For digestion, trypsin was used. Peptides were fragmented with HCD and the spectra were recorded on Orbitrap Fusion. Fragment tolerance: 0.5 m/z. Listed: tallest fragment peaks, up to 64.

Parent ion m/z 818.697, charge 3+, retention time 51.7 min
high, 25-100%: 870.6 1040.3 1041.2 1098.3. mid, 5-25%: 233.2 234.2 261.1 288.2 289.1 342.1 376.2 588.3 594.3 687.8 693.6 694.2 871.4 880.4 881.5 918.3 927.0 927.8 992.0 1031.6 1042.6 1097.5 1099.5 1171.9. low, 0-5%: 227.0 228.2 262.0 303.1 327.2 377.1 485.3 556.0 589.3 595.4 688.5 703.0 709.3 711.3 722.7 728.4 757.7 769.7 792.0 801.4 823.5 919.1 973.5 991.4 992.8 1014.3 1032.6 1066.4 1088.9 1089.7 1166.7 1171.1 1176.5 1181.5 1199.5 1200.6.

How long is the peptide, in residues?
22 amino acid residues.

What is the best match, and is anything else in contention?
LFDPELTGERDDADGNDANFSR
Certainty: high
Lower-ranked matches: none in contention

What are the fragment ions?
  1040.3 y19++
  870.6 y16++
  233.2 a2
  927.0 y17++
  880.4 y8
  693.6 y19+++
  594.3 y5
  376.2 b3
  261.1 b2
  881.5 y8 13C
  595.4 y5 13C
  991.4 y18++
  1171.1 y21++
  709.3 y6
  823.5 y7
  1181.5 y11
  1066.4 y10

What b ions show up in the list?
b2 and b3.

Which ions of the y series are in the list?
y5, y6, y7, y8, y10, y11, y16, y17, y18, y19 and y21.